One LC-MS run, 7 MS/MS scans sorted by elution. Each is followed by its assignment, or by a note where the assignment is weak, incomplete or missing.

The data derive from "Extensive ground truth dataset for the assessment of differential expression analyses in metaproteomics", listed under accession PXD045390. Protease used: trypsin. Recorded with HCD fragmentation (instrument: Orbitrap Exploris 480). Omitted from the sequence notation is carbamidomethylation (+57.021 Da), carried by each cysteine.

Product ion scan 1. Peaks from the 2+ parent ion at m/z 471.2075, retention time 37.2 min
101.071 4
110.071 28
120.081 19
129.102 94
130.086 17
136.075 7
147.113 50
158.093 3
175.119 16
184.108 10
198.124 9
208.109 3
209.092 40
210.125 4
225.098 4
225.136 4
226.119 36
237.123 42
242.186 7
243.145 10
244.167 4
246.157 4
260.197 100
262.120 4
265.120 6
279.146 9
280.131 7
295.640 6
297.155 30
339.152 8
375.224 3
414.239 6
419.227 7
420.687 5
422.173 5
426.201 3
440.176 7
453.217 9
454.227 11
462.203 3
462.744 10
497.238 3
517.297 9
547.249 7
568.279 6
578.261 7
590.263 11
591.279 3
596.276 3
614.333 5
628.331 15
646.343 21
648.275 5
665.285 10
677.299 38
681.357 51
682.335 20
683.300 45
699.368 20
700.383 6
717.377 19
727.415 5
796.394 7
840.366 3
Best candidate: TYSHYDR
Posterior probability: 0.75
Fragment annotation: [(110.071, "immonium H"), (136.075, "immonium Y"), (158.093, "y1-17"), (175.119, "y1"), (237.123, "a2"), (265.120, "b2"), (295.640, "y4^2"), (339.152, "y5^2"), (420.687, "y6^2"), (453.217, "y3"), (462.203, "parent-18^2"), (590.263, "y4"), (677.299, "y5"), (840.366, "y6")]

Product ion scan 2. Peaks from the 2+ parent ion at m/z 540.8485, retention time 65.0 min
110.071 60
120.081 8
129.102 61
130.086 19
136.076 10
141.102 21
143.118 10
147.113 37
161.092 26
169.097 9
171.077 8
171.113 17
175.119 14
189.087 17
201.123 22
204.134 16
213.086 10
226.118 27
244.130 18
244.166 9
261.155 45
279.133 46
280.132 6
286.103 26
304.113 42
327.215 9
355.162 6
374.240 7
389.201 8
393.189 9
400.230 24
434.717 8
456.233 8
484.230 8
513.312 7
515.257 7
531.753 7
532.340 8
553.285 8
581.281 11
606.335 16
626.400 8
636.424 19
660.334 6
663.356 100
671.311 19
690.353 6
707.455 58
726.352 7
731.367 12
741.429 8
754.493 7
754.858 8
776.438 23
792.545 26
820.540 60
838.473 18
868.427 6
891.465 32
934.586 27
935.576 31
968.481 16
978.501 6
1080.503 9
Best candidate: GLRPIVAINK
Posterior probability: 0.99
Mods: none
Elemental formula: C49H89N15O12
Mass error: +0.9 ppm
Matched intensity: 34%
Termini: one end was not made by the enzyme
Residues the ladder does not order: G1-L2, P4-V6
Fragment annotation: [(129.102, "y1-18"), (130.086, "y1-17"), (143.118, "a2"), (147.113, "y1"), (171.113, "b2"), (244.130, "y2-17"), (261.155, "y2"), (327.215, "b3"), (374.240, "y3"), (532.340, "parent-17^2"), (636.424, "b6"), (707.455, "b7"), (792.545, "a8"), (820.540, "b8"), (934.586, "b9")]

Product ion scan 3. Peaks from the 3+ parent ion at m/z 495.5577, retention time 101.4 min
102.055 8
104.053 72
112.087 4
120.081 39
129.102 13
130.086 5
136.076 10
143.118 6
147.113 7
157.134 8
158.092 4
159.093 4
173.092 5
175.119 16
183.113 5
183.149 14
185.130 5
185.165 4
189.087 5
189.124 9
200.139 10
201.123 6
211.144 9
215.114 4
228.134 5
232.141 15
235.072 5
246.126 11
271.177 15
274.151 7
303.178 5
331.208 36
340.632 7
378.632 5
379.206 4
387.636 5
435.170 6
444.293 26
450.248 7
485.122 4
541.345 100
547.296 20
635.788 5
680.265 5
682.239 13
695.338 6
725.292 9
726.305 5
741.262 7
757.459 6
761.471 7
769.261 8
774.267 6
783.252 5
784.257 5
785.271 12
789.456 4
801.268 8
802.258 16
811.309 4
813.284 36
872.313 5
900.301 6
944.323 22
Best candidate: CIATPDMMPLVGR, carrying an aluminium ion in place of three protons (+23.958 Da) at an undetermined site
Posterior probability: 0.90
Fragment annotation: [(104.053, "immonium M"), (112.087, "immonium R-17"), (157.134, "internal IA-28"), (158.092, "y1-17"), (173.092, "internal AT"), (175.119, "y1"), (183.149, "internal PL-28"), (185.130, "internal IA"), (211.144, "internal PL"), (215.114, "y2-17"), (232.141, "y2"), (246.126, "a2"), (271.177, "y5^2"), (331.208, "y3"), (444.293, "y4"), (541.345, "y5"), (682.239, "b6"), (813.284, "b7"), (944.323, "b8")]

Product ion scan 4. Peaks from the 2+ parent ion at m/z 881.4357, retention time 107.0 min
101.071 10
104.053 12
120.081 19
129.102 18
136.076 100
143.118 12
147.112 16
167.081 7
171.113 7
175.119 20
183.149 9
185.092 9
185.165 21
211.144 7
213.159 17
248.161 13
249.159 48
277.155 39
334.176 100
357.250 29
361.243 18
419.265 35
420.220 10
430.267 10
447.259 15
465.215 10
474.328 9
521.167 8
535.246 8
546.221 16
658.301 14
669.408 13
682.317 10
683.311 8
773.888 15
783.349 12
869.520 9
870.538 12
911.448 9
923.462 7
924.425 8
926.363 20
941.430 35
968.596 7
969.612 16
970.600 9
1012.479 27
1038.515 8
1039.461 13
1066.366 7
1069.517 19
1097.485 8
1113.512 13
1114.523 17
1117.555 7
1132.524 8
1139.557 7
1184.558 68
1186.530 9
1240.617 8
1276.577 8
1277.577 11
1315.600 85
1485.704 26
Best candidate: IYGIMN[Deamidated]GTCNYILTK
Posterior probability: 0.99
Mods: deamidation on N6
Elemental formula: C78H124N18O24S2
Mass error: +5.2 ppm
Matched intensity: 53%
Residues the ladder does not order: I1-Y2, N6-Y11
Fragment annotation: [(104.053, "immonium M"), (129.102, "y1-18"), (136.076, "immonium Y"), (143.118, "internal GI-28"), (147.112, "y1"), (171.113, "internal GI"), (248.161, "y2"), (249.159, "a2"), (277.155, "b2"), (334.176, "b3"), (361.243, "y3"), (419.265, "a4"), (447.259, "b4"), (465.215, "internal YGIM"), (474.328, "y4"), (658.301, "y11^2"), (1184.558, "y10"), (1315.600, "y11"), (1485.704, "y13")]

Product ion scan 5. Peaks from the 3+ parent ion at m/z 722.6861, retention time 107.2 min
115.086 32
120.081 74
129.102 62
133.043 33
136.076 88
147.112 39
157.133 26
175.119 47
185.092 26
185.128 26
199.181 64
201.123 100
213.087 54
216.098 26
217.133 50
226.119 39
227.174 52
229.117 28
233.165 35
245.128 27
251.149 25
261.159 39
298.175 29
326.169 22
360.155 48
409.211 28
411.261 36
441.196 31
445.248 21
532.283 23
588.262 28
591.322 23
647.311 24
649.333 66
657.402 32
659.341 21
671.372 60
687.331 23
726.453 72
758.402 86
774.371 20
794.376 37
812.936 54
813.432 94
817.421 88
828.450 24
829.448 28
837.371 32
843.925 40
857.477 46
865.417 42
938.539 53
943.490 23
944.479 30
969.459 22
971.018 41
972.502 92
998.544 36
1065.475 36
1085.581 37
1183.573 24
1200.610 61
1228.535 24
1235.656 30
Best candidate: DICPN[Deamidated]HVLDYPDPNVVIGK
Posterior probability: 0.50
Fragment annotation: [(129.102, "y1-18"), (133.043, "immonium C(cam)"), (136.076, "immonium Y"), (147.112, "y1"), (201.123, "a2"), (229.117, "b2"), (726.453, "y7"), (837.371, "b7"), (938.539, "y9"), (969.459, "y17^2"), (1065.475, "b9"), (1228.535, "b10")]

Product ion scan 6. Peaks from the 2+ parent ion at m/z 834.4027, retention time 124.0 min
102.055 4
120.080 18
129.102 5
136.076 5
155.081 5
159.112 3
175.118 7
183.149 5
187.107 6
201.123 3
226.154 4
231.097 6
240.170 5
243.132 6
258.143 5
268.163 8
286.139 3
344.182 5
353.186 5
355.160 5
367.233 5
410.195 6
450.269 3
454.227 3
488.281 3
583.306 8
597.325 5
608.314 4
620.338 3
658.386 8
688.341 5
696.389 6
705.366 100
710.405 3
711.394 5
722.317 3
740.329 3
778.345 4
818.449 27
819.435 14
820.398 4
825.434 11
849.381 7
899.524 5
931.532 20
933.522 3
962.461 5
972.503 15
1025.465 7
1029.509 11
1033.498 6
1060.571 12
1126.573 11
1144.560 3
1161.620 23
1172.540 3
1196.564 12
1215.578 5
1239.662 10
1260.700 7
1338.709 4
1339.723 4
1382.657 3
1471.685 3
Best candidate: N[Deamidated]AVSVYALAMEAADGGK
Posterior probability: 0.90
Mods: deamidation on N1
Elemental formula: C71H114N18O26S
Mass error: +2.2 ppm
Matched intensity: 18%
Residues the ladder does not order: N1-V3, S4-V5, M10-K17
Fragment annotation: [(102.055, "immonium E"), (129.102, "y1-18"), (136.076, "immonium Y"), (187.107, "y2-17"), (258.143, "a3"), (286.139, "b3"), (355.160, "b4-18"), (454.227, "b5-18"), (688.341, "b7-18"), (778.345, "y8"), (819.435, "b8"), (849.381, "y9"), (962.461, "y10"), (1033.498, "y11"), (1196.564, "y12"), (1382.657, "y14")]

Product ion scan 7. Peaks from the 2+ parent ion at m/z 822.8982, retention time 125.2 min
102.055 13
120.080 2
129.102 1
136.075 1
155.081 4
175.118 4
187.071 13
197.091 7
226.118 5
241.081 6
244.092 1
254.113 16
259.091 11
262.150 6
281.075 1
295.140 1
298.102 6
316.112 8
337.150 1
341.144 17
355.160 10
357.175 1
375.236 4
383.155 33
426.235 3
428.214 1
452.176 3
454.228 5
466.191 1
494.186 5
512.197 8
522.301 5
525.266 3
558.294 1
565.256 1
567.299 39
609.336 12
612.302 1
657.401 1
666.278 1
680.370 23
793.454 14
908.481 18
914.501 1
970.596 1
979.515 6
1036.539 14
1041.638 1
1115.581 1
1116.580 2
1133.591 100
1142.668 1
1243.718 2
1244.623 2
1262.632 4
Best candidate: VN[Ammonia-loss]GEEPGADIASFLSR
Posterior probability: 0.75
Fragment annotation: [(102.055, "immonium E"), (120.080, "immonium F"), (155.081, "internal PG"), (175.118, "y1"), (187.071, "internal GE"), (197.091, "b2"), (226.118, "a3"), (241.081, "internal EE-18"), (244.092, "internal GAD"), (254.113, "b3"), (259.091, "internal EE"), (262.150, "y2"), (298.102, "internal GEE-18"), (316.112, "internal GEE"), (341.144, "internal PGAD"), (355.160, "a4"), (357.175, "internal GADI"), (375.236, "y3"), (383.155, "b4"), (454.228, "internal PGADI"), (494.186, "b5-18"), (512.197, "b5"), (522.301, "y4"), (525.266, "internal PGADIA"), (558.294, "y11-18^2"), (567.299, "y11^2"), (609.336, "y5"), (680.370, "y6"), (793.454, "y7"), (908.481, "y8"), (979.515, "y9"), (1036.539, "y10"), (1115.581, "y11-18"), (1133.591, "y11"), (1244.623, "y12-18"), (1262.632, "y12")]